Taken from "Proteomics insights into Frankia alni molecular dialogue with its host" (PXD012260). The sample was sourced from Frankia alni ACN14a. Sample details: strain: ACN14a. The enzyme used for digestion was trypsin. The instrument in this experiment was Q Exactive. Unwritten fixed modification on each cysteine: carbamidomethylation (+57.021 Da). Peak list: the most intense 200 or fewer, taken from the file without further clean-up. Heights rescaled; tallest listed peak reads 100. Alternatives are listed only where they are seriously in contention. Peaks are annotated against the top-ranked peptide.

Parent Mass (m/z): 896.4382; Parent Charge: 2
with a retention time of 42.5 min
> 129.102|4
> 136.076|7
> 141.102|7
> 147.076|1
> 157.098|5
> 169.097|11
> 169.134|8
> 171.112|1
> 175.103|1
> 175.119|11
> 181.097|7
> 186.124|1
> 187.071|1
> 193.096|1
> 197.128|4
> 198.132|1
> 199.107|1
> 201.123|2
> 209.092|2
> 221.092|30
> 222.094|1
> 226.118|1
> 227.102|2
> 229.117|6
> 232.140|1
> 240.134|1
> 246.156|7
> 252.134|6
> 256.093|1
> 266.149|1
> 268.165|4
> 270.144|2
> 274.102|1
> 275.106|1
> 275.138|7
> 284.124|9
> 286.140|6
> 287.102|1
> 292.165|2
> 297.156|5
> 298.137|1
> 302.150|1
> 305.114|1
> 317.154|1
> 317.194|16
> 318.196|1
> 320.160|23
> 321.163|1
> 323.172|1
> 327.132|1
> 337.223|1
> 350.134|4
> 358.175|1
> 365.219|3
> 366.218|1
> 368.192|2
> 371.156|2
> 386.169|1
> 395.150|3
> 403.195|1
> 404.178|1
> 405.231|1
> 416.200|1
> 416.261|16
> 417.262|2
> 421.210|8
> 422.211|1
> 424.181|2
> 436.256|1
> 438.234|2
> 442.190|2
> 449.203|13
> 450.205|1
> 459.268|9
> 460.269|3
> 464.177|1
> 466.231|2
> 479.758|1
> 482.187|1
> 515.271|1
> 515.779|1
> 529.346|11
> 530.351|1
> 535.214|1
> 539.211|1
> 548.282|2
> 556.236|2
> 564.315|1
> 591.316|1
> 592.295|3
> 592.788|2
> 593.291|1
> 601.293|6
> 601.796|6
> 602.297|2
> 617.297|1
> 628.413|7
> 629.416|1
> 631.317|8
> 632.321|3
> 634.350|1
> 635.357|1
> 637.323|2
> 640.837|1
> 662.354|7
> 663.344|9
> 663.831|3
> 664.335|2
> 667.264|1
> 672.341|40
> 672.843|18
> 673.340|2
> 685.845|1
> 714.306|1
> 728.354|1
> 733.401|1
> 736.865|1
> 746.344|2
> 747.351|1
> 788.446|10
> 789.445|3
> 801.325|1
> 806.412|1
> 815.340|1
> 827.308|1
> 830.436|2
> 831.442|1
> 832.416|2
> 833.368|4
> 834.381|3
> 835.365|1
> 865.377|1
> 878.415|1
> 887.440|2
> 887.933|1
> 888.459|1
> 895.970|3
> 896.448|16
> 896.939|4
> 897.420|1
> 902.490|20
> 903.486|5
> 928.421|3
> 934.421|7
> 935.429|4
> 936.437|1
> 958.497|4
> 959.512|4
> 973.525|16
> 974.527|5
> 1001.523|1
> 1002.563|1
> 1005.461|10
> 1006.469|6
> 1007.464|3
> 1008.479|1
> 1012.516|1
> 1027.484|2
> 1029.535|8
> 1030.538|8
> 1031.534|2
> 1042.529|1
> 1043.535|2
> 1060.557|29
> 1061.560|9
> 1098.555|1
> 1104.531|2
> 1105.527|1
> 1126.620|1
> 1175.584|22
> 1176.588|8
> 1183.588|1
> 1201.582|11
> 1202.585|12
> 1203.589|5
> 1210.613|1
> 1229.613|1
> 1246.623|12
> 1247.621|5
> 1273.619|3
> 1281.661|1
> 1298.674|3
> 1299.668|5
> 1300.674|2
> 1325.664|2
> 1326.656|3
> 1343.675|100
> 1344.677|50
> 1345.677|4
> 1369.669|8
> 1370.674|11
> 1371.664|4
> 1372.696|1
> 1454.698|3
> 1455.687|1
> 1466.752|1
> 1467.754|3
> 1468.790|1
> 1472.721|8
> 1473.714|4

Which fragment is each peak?
mz,ion
175.12,y1
246.16,y2
317.19,y3
416.26,y4
529.35,y5
628.41,y6
788.45,y7
902.49,y8
973.53,y9
1060.56,y10
1175.58,y11
1246.62,y12
1343.68,y13
672.34,y13(2+)
1472.72,y14
736.87,y14(2+)
221.09,b2
320.16,b3
449.20,b4
617.30,b6
1043.54,y10-NH3
1325.66,y13-H2O
1326.66,y13-NH3
663.83,y13-NH3(2+)
1454.70,y14-H2O
728.35,y14-NH3(2+)
302.15,b3-H2O
714.31,b7-H2O
193.10,a2
292.17,a3
421.21,a4
887.44,prec-H2O(2+)
129.10,int(GV-CO)
141.10,int(PA-CO)
157.10,int(GV)
169.10,int(PA)
171.11,int(VA)
187.07,int(AD)
199.11,int(EP-CO)
201.12,int(VE-CO)
209.09,int(EP-H2O)
227.10,int(EP)
229.12,int(VE)
256.09,int(ADS-H2O)
274.10,int(ADS)
284.12,int(PAD)
286.14,int(GVE)
298.14,int(EPA)
371.16,int(PADS)
442.19,int(PADSA)
556.24,int(PADSAN)
136.08,imm(Y)
222.09,b2+i
318.20,y3+i
321.16,b3+i
417.26,y4+i
422.21,a4+i
450.21,b4+i
530.35,y5+i
629.42,y6+i
664.34,y13-NH3(2+)+i
672.84,y13(2+)+i
673.34,y13(2+)+2i
789.45,y7+i
903.49,y8+i
974.53,y9+i
1061.56,y10+i
1176.59,y11+i
1247.62,y12+i
1344.68,y13+i
1345.68,y13+2i
1473.71,y14+i

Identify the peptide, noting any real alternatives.
YGVEPADSANCVIVAAR [high]

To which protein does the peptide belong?
YbaK/aminoacyl-tRNA synthetase-associated domain-containing protein (FRAAL6385, Q0RC21), residues 52 to 68.

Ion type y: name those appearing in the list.
y1, y2, y3, y4, y5, y6, y7, y8, y9, y10, y11, y12, y13 and y14.